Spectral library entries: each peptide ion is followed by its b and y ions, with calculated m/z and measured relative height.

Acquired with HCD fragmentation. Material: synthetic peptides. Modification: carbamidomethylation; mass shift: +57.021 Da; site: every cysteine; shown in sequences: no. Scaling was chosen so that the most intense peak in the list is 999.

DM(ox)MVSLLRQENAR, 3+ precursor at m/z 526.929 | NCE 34
175.119	200	y1
246.156	10	y2
263.070	320	b2
360.199	40	y3
387.204	30	y6(2+)
394.110	80	b3
443.746	50	y7(2+)
500.288	80	y8(2+)
543.804	689	y9(2+)
593.339	689	y10(2+)
617.300	30	y5
658.859	999	y11(2+)

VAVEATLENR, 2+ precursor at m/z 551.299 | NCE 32
171.113	789	b2
175.119	60	y1
270.181	170	b3
289.162	190	y2
316.672	10	y5(2+)
399.224	50	b4
418.204	170	y3
466.246	30	y8(2+)
470.261	10	b5
531.289	220	y4
632.336	519	y5
703.373	969	y6
832.416	999	y7
931.484	490	y8
1002.521	190	y9

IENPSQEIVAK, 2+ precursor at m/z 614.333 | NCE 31
147.113	60	y1
218.150	140	y2
243.134	719	b2
317.218	150	y3
357.177	190	b3
430.302	100	y4
436.248	420	y8(2+)
493.269	170	y9(2+)
559.345	90	y5
669.320	70	b6
687.404	110	y6
774.436	190	y7
798.363	30	b7
871.488	999	y8
985.531	589	y9
1114.574	140	y10

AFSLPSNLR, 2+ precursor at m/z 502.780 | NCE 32
175.119	30	y1
219.113	210	b2
293.669	130	y5(2+)
306.145	180	b3
350.211	10	y6(2+)
489.278	40	y4
586.331	999	y5
699.415	100	y6
786.447	549	y7

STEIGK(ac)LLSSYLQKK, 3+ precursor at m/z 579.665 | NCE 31
147.113	70	y1
189.087	380	b2
275.208	110	y2
318.130	150	b3
329.674	10	b6(2+)
383.727	20	y6(2+)
403.266	80	y3
427.243	100	y7(2+)
483.785	90	y8(2+)
516.350	110	y4
540.327	150	y9(2+)
625.379	130	y10(2+)
653.890	999	y11(2+)
658.341	50	b6
679.414	100	y5
710.432	669	y12(2+)
766.446	420	y6
771.425	20	b7
774.953	599	y13(2+)
825.477	60	y14(2+)
853.478	829	y7
966.562	649	y8
1079.646	460	y9
1249.751	20	y10
1306.773	110	y11

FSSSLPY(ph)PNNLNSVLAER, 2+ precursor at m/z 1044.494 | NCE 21
175.119	30	y1
304.162	20	y2
375.199	60	y3
409.172	20	b4
488.283	50	y4
522.256	130	b5
587.351	10	y5
674.383	20	y6
783.869	999	y13(2+)
788.426	20	y7
840.411	110	y14(2+)
862.338	110	b7
883.927	40	y15(2+)
901.510	20	y8
927.443	40	y16(2+)
1015.553	10	y9
1226.649	180	y11
1469.678	10	y12
1566.731	240	y13
1713.788	10	b15

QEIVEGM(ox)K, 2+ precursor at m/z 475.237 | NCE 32
147.113	320	y1
258.108	350	b2
290.144	100	y5(2+)
294.148	150	y2
346.686	30	y6(2+)
351.170	799	y3
371.193	120	b3
480.212	989	y4
579.281	999	y5
692.365	490	y6
821.407	90	y7

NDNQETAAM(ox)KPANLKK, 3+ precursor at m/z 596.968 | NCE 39
147.113	310	y1
230.077	380	b2
275.208	220	y2
335.716	40	y6(2+)
344.120	120	b3
388.292	80	y3
399.763	20	y7(2+)
472.179	30	b4
473.281	70	y8(2+)
502.335	90	y4
508.800	110	y9(2+)
544.318	90	y10(2+)
573.372	70	y5
594.842	130	y11(2+)
601.221	10	b5
659.363	50	y12(2+)
670.425	999	y6
723.393	20	y13(2+)
798.520	210	y7
945.555	70	y8
1016.592	110	y9
1087.629	50	y10
1188.677	40	y11
1317.719	20	y12

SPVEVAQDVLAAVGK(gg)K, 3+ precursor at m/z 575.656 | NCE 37
147.113	150	y1
185.092	90	b2
284.160	140	b3
389.251	250	y2
413.203	420	b4
446.272	789	y3
512.271	450	b5
545.341	519	y4
583.309	340	b6
616.378	749	y5
687.415	999	y6
711.367	160	b7
800.499	410	y7
819.465	50	y15(2+)
826.394	979	b8
925.463	360	b9
1038.547	40	b10

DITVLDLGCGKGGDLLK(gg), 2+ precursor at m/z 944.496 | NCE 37
229.118	769	b2
261.156	999	y1
330.166	879	b3
374.240	350	y2
429.234	380	b4
487.324	70	y3
542.318	60	b5
602.351	80	y4
659.372	40	y5
716.394	70	y6
844.489	150	y7
901.510	150	y8
1061.541	130	y9
1118.562	300	y10
1231.646	170	y11
1346.673	150	y12
1401.668	80	b14
1459.757	90	y13

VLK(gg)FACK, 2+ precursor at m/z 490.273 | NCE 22
147.113	140	y1
213.160	330	b2
307.143	130	y2
378.181	100	y3
384.197	250	y5(2+)
440.739	350	y6(2+)
455.298	260	b3
525.249	440	y4
602.366	50	b4
673.403	70	b5
767.387	999	y5
833.434	120	b6
880.471	190	y6

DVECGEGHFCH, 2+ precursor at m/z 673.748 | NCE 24
156.077	430	y1
215.103	500	b2
316.107	140	y2
344.145	260	b3
422.164	20	y7(2+)
463.176	200	y3
502.179	549	y8(2+)
504.176	90	b4
561.197	40	b5
566.700	999	y9(2+)
600.235	110	y4
616.235	230	y10(2+)
657.256	370	y5
690.240	50	b6
747.261	20	b7
786.299	110	y6
843.320	490	y7
884.320	100	b8
1003.351	450	y8
1031.389	70	b9
1132.393	270	y9
1191.419	150	b10

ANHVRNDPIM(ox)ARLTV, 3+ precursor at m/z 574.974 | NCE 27
110.071	20	imm. H
118.086	20	y1
186.087	60	b2
219.134	20	y2
289.662	20	b5(2+)
323.146	100	b3
346.683	10	b6(2+)
353.699	10	y6(2+)
404.196	999	b7(2+)
422.215	30	b4
452.723	170	b8(2+)
458.768	110	y8(2+)
509.265	140	b9(2+)
559.356	70	y5
582.783	50	b10(2+)
651.353	100	y11(2+)
700.888	150	y12(2+)
706.392	170	y6
752.894	10	b13(2+)
769.417	130	y13(2+)
803.418	20	b14(2+)
807.386	50	b7
819.476	20	y7
916.528	230	y8